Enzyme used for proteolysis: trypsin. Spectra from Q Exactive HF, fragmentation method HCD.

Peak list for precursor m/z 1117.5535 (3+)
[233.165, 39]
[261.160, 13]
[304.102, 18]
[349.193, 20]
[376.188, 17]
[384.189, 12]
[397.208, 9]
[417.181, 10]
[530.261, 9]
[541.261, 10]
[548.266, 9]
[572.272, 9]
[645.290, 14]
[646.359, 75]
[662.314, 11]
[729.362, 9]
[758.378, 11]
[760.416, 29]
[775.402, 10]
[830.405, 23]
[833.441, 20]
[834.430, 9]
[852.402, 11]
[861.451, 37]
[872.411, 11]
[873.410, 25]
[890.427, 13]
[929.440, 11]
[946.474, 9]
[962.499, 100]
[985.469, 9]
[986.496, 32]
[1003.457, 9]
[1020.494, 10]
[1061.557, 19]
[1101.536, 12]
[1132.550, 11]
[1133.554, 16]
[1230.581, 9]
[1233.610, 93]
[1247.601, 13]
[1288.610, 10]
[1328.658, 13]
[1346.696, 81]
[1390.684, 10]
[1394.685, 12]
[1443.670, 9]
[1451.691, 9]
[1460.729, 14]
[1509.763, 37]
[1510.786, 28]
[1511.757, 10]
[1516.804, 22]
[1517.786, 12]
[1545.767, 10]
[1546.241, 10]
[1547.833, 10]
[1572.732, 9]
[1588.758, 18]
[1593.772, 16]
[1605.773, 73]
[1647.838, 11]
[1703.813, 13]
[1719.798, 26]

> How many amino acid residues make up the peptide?
31 amino acid residues.

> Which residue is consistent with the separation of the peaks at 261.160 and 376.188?
Observed 115.028, residue mass 115.027, matched to aspartate (D).

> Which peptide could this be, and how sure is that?
FIDTANLDEIKEAQDMGILDGVTTNPSLMAK (99%)

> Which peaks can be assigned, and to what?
{"y3": 349.193, "y6": 646.359, "y7": 760.416, "y8": 861.451, "y9": 962.499, "y10": 1061.557, "y12": 1233.610, "y13": 1346.696, "y15": 1516.804, "y16": 1647.838, "y24 2+": 1288.610, "y29 2+": 1545.767, "b2": 261.160, "b3": 376.188, "b5": 548.266, "b6": 662.314, "b7": 775.402, "b8": 890.427, "b10": 1132.550, "b13": 1460.729, "b14": 1588.758, "b15": 1703.813, "b15 2+": 852.402, "y21-NH3 2+": 1101.536, "b5-H2O": 530.261, "b6-NH3": 645.290, "b7-NH3": 758.378, "b8-H2O": 872.411, "b8-NH3": 873.410, "b30-H2O 2+": 1593.772, "a2": 233.165, "internal-DMGI": 417.181}

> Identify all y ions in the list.
y3, y6, y7, y8, y9, y10, y12, y13, y15, y16, y24 and y29.

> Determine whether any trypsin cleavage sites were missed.
Missed cleavages: 1; C-terminal to K11.

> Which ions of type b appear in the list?
b2, b3, b5, b6, b7, b8, b10, b13, b14 and b15.